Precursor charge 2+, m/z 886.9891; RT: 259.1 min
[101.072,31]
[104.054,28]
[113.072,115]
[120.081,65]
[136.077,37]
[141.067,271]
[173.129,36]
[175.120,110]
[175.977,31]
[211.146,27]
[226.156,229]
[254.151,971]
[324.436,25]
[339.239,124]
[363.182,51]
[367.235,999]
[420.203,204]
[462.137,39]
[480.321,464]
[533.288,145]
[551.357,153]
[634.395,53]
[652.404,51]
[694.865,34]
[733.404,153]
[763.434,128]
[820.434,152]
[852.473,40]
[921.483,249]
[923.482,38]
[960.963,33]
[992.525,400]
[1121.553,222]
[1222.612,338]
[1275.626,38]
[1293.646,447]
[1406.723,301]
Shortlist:
  (carb)-PLILATEATSSLLGGMR (confidence 99%)
Calculated monoisotopic mass: 1771.9502 Da; Matched intensity: 90%; Bond coverage: 14 of 16; Protein: Autophagy-related protein 2 homolog A (ATG2A, Q2TAZ0); Protein's organism: Homo sapiens; Neutral mass: 1771.964 Da
What each peak is:
[101.072,31] (unassigned)
[104.054,28] (M immonium)
[113.072,115] (a1)
[120.081,65] (unassigned)
[136.077,37] (unassigned)
[141.067,271] (b1)
[173.129,36] (unassigned)
[175.120,110] (y1)
[175.977,31] (unassigned)
[211.146,27] (unassigned)
[226.156,229] (a2)
[254.151,971] (b2)
[324.436,25] (unassigned)
[339.239,124] (a3)
[363.182,51] (y3)
[367.235,999] (b3)
[420.203,204] (y4)
[462.137,39] (unassigned)
[480.321,464] (b4)
[533.288,145] (y5)
[551.357,153] (b5)
[634.395,53] (b6-18)
[652.404,51] (b6)
[694.865,34] (y14-18^2)
[733.404,153] (y7)
[763.434,128] (b7-18)
[820.434,152] (y8)
[852.473,40] (unassigned)
[921.483,249] (y9)
[923.482,38] (unassigned)
[960.963,33] (unassigned)
[992.525,400] (y10)
[1121.553,222] (unassigned)
[1222.612,338] (y12)
[1275.626,38] (unassigned)
[1293.646,447] (y13)
[1406.723,301] (y14)

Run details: This sample is of Homo sapiens origin. Conditions of this sample: material: cell line; strain: IGROV1. The peptides come from proteins digested with trypsin. The method of fragmentation was HCD.